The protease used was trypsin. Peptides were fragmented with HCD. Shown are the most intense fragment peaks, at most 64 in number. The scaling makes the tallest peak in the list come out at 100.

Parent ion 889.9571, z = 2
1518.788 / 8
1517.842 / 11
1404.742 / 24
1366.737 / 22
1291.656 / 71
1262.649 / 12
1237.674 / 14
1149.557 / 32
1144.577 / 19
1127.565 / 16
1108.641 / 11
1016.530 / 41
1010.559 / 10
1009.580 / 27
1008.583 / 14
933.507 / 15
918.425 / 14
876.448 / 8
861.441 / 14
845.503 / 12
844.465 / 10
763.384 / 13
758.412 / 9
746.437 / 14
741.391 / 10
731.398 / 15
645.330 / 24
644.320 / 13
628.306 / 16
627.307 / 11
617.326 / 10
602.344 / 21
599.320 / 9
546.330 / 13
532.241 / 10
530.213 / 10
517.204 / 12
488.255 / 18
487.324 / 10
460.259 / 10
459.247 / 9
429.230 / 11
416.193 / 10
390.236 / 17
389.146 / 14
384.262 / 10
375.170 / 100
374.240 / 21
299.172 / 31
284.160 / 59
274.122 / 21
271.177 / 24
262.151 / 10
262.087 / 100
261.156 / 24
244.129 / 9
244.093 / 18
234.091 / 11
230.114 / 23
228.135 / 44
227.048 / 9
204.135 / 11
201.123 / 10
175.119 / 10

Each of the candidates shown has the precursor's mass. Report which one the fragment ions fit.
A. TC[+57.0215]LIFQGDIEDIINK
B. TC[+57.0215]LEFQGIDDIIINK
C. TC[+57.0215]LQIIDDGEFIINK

Result: A, TC[+57.0215]LIFQGDIEDIINK. Ion types: b and y; matched: 14 for A, 7 for B and 7 for C.

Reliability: 99%
Explained peaks: 261.156 -> y2, 374.240 -> y3, 487.324 -> y4, 602.344 -> y5, 731.398 -> y6, 1016.530 -> y9, 1144.577 -> y10, 1291.656 -> y11, 1404.742 -> y12, 1517.842 -> y13, 262.087 -> b2, 375.170 -> b3, 488.255 -> b4, 763.384 -> b6, 244.129 -> y2-NH3, 1127.565 -> y10-NH3, 234.091 -> a2, 460.259 -> a4, 228.135 -> int IN, 274.122 -> int C[+57.0215]L